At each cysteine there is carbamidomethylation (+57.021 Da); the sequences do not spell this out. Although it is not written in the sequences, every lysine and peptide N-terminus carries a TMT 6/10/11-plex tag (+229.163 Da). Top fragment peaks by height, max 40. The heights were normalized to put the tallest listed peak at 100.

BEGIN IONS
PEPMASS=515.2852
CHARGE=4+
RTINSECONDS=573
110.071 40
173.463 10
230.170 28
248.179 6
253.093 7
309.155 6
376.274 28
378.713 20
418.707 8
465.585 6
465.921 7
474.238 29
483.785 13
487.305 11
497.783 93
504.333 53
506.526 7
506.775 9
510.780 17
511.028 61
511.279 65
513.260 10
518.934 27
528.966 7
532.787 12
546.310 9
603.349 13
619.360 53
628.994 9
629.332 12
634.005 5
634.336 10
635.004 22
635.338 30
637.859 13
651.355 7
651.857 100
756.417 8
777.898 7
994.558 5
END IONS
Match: EDYKPPNHDQK, 0.99
Modifications: only the fixed ones; Formula: C83[13C]12H147N20[15N]3O27; Theoretical neutral mass: 2057.1150 Da; Mass error: -1.6 ppm; Explained intensity: 78%; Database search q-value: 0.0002; Organism: Chaetomium thermophilum; Precursor neutral mass: 2057.112 Da; Order not shown by the fragments: E1-D2, Y3-K4, P6-N7
Labelled peaks:
imm. H 110.071
whole tag 230.170
int HD 253.093
int PPN 309.155
y1 376.274
y4^2+ 378.713
b2 474.238
y2-NH3 487.305
b4^2+ 497.783
y2 504.333
p-H2O^4+ 510.780
p-NH3^4+ 511.028
p-NH3^4+ M+1 511.279
b9^3+ 518.934
y9^3+ 528.966
y7^2+ 532.787
b5^2+ 546.310
y3 619.360
b7^2+ 651.857
y4 756.417
b9^2+ 777.898
b4 994.558

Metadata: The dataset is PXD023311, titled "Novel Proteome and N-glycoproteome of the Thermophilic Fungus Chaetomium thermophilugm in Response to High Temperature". The biological source of the sample is Thermochaetoides thermophila. Conditions of this sample: strain: CGMCC 3.17990; material: mycelium; medium: CCM medium; time: 3 days growth; temperature: 30, 50 and 55 °C mixed in one TMT set; fraction: 10. Proteins were proteolysed with trypsin. The instrument in this experiment was Q Exactive Plus; ions were fragmented by HCD.